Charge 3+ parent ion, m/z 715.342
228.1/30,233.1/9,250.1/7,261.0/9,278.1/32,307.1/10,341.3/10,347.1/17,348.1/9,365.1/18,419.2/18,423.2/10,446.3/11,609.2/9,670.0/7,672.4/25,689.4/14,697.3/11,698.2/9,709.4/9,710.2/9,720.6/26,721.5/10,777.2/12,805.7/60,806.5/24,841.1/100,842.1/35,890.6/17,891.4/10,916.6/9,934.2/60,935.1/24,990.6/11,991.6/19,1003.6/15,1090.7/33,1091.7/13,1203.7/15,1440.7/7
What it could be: {"YNSVAGITDESGNKVADFEK": "99%"}
PTMs: none
Elemental formula: C92H142N24O35
Monoisotopic mass: 2143.0069 Da
Intensity explained: 53%
Cleavages seen: 9 of 19
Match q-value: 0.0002
Taxon: Ruminiclostridium cellulolyticum
Observed mass: 2143.004 Da
Order not shown by the fragments: Y1-N2, D9-V15, A16-D17, F18-K20
Peak labels: 250.1 -> a2 | 261.0 -> b2-NH3 | 278.1 -> b2 | 347.1 -> b3-H2O | 365.1 -> b3 | 423.2 -> y3 | 446.3 -> b4-H2O | 609.2 -> y5 | 670.0 -> y12^2 | 709.4 -> p-H2O^3 | 720.6 -> y13^2 | 777.2 -> y14^2 | 805.7 -> y15^2 | 841.1 -> y16^2 | 890.6 -> y17^2 | 934.2 -> y18^2 | 990.6 -> b19-H2O^2 or y9-NH3

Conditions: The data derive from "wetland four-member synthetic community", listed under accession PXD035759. Conditions of this sample: organism: Ruminiclostridium cellulolyticum + Desulfovibrio vulgaris + Methanospirillum hungatei + Methanosaeta concilii; strain: H10 + Hildenborough + JF-1 + GP6; material: cells (quad-culture cell pellet); medium: modified VM medium with 10 g/L cellulose. Protease for the digest: trypsin. The fragmentation method was HCD, and the measurements were made on LTQ Orbitrap Elite. MS2 resolution: low (0.5 m/z tolerance).